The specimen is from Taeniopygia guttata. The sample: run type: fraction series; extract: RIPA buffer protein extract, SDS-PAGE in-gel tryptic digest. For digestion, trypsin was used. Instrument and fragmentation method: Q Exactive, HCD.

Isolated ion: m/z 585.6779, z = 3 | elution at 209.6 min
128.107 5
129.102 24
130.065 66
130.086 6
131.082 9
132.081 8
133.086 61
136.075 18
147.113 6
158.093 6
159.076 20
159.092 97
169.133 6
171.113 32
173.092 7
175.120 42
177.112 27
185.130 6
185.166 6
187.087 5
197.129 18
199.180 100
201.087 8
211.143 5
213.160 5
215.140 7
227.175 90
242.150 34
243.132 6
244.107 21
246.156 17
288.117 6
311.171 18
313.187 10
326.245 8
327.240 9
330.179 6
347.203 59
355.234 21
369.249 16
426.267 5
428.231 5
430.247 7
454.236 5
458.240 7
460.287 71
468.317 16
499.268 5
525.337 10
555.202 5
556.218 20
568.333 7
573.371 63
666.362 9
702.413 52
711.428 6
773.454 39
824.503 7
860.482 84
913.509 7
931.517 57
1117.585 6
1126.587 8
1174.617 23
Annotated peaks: int AS-CO 131.082, y1-NH3 158.093, int AS 159.076, imm W 159.092, int VA 171.113, int TA 173.092, y1 175.120, int AL 185.130, int LV-CO 185.166, int LT-H2O 197.129, a2 199.180, int AE 201.087, int LV 213.160, int LT 215.140, b2 227.175, int VAA 242.150, int EL 243.132, int GW 244.107, y2 246.156, int SAE 288.117, int AALG 313.187, b3 326.245, y3-NH3 330.179, y3 347.203, int LVAA 355.234, int ALGW 428.231, y4 460.287, b5 468.317, y5 573.371, y6 702.413, y7 773.454, b8 824.503, y8 860.482, y9-H2O 913.509, y9 931.517, y11 1174.617
Proposed sequence: ILVAALGWASAELLTAR [secure]
PTMs: none | Theoretical neutral mass: 1754.0091 Da | Error: +1.6 ppm | Matched intensity: 74% | Source protein: BOS complex subunit TMEM147 (A0A674H684) | Order taken from the database: G7-W8